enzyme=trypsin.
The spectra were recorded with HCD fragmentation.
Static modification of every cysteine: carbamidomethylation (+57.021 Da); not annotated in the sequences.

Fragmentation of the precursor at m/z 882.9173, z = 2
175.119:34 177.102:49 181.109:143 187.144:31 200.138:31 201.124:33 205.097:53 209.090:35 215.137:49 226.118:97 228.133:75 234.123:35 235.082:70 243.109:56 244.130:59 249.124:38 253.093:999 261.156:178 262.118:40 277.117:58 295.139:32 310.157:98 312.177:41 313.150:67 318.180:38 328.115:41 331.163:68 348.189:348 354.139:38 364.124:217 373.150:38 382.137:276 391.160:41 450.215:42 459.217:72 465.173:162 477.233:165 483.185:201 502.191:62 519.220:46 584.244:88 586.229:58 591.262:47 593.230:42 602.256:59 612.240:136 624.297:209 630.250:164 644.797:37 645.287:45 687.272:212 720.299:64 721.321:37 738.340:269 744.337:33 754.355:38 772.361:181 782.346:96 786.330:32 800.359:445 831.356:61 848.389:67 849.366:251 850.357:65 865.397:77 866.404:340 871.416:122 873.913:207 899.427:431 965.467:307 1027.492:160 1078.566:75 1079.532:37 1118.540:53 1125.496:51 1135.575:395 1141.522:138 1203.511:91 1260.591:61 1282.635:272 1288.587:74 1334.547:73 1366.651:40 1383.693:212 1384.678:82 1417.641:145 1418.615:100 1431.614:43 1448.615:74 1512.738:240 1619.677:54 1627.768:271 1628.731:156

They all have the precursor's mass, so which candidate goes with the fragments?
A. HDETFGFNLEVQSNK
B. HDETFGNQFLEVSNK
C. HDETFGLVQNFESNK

C fits best.

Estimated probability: 0.99
Peak assignments:
  261.156 y2 +NK
  348.189 y3 +S
  477.233 y4 +E
  624.297 y5 +F
  738.340 y6 +N
  866.404 y7 +Q
  965.467 y8 +V
  1078.566 y9 +L
  1135.575 y10 +G
  1282.635 y11 +F
  1383.693 y12 +T
  1512.738 y13 +E
  1627.768 y14 +D
  253.093 b2 +HD
  382.137 b3 +E
  483.185 b4 +T
  630.250 b5 +F
  687.272 b6 +G
  800.359 b7 +L
  899.427 b8 +V
  450.215 b8^2
  1027.492 b9 +Q
  1141.522 b10 +N
  1288.587 b11 +F
  644.797 b11^2
  1417.641 b12 +E
  244.130 y2-17
  331.163 y3-17
  459.217 y4-18
  721.321 y6-17
  848.389 y7-18
  849.366 y7-17
  1118.540 y10-17
  1366.651 y12-17
  235.082 b2-18
  364.124 b3-18
  465.173 b4-18
  612.240 b5-18
  782.346 b7-18
  744.337 b13-17^2
  354.139 a3
  602.256 a5
  772.361 a7
  873.913 parent-18^2
  177.102 int(FG-28)
  200.138 int(VQ-28)
  205.097 int(FG)
  228.133 int(VQ)
  234.123 int(NF-28)
  243.109 int(QN)
  249.124 int(TF)
  262.118 int(NF)
  277.117 int(FE)
  318.180 int(FGL)
  373.150 int(NFE-18)
  391.160 int(NFE)
  519.220 int(QNFE)